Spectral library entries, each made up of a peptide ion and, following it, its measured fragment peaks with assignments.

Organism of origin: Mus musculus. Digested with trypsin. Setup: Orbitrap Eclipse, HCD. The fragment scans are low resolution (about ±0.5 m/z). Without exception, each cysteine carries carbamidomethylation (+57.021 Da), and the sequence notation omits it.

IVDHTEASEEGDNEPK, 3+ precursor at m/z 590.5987
185.2;10 = a2
187.1;11
215.1;36
216.2;15
225.1;42
226.1;23
243.1;31
244.1;46 = y2
261.2;56
262.3;25
263.1;18
301.3;11
312.3;27
313.2;24
314.1;11
330.1;24
331.1;15
348.2;51 = b6^2+
371.2;11
375.2;13
376.3;22
384.0;12
387.1;16
389.2;12
426.2;32
443.3;19
444.3;23
459.3;11 = y8^2+
461.1;28
470.3;10
476.3;12
486.2;18
489.2;10
493.9;11
508.6;10
531.3;11
554.1;13
555.1;23
560.5;11
561.8;16
564.6;20
568.6;21
570.4;10
571.6;11
572.3;59
573.3;63
579.2;14
582.0;100
583.0;15
586.5;72
593.0;32
645.3;20
646.5;17
647.5;16
659.4;38 = y6
667.5;12
681.6;12
695.4;14 = b6
698.5;12
766.3;14 = b7
766.8;13
771.9;46
788.3;27 = y7
820.4;11
Confidence in the match: almost certain, 99%

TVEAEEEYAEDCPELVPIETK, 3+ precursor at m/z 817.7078
183.2;9 = b2-18
199.1;7
201.2;19 = b2
227.1;26
245.0;7
248.1;10 = y2
268.1;7
284.1;7
296.3;9
316.1;7
330.2;12 = b3
333.1;7
340.2;20
341.1;7
344.3;8
377.2;10 = y3
387.1;9
411.3;8
439.2;10
441.3;13
512.2;6
513.5;49 = y9^2+
530.1;11 = b5
540.2;7
541.8;8
587.4;100 = y5
588.4;25 = y5 M+1
595.4;7
615.1;10
622.1;6
686.3;22 = y6
686.8;6
687.3;9
687.9;7
729.4;12
730.2;9
752.4;8
783.1;7
788.4;13 = b7
795.6;6
799.5;21 = y7
800.5;12 = y7 M+1
803.5;9
809.0;8
834.6;7
875.6;12
881.5;11
923.4;6
933.4;7
951.6;8 = b8
952.4;6
954.2;7
962.4;8
964.5;8
992.4;10
993.4;7
994.5;7 = a9
998.2;8
1004.5;8 = b9-18
1015.5;7
1022.4;8 = b9
1025.6;53 = y9
1026.6;26 = y9 M+1
1027.5;7
Confidence in the match: almost certain, 99%

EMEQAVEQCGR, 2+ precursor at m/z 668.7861
185.1;10
201.3;6
204.3;6
215.2;12 = y2-17
217.1;6
232.2;5 = y2
233.1;20 = a2
240.1;12
243.1;22 = b2-18
255.1;5
258.1;20
259.0;6
261.1;20 = b2
311.2;13
312.2;8
329.2;5
372.1;21 = b3-18
375.3;6
382.1;6
389.2;8
392.1;19 = y3
410.8;7
428.2;6
442.2;6
465.3;10 = y8-18^2+
483.9;9
500.3;18 = b4-18
508.3;6
520.2;25 = y4
521.4;8 = y4 M+1
528.0;6
530.2;8
571.0;14
571.5;8
574.3;5
588.9;12
589.4;8
614.2;10
631.2;14 = y5-18
649.3;100 = y5
650.9;6
659.9;9 = p-18^2+
696.0;5
714.9;5
731.2;7 = y6-17
748.4;76 = y6
764.1;12
792.0;6
800.3;7 = b7-17
802.3;13 = y7-17
819.4;77 = y7
820.4;16 = y7 M+1
821.3;13
838.1;6
848.5;8
855.3;5
856.4;6
929.4;6 = y8-18
930.4;6
933.4;5
947.4;31 = y8
1003.5;6
1041.5;8
1071.7;5
Confidence in the match: almost certain, 99%